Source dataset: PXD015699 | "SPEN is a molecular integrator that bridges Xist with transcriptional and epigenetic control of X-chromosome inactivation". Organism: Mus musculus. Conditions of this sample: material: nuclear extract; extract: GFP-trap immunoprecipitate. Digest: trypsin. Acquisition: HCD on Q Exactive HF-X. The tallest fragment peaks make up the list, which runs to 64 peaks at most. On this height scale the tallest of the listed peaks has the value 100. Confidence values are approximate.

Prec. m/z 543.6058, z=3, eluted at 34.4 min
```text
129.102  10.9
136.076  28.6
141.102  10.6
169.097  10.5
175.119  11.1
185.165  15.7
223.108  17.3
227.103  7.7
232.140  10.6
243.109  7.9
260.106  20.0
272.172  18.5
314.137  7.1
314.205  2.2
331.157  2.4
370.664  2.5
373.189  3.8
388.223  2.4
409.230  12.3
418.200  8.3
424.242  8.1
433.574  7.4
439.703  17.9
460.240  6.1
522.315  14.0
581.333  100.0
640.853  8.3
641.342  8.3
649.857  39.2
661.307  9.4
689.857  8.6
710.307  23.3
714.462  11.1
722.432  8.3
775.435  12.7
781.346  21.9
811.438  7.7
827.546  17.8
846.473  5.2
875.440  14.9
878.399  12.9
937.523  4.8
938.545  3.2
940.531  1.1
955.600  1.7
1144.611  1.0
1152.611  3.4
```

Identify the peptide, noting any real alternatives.
YSPESQSQTVLHPR
Confidence: very high

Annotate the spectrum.
immonium Y (136.076) | y1 (175.119) | a2 (223.108) | y2 (272.172) | int SPE (314.137) | y3 (409.230) | y12³⁺ (460.240) | y4 (522.315) | y12²⁺ (689.857) | y6 (722.432) | y8 (937.523) | y10 (1152.611)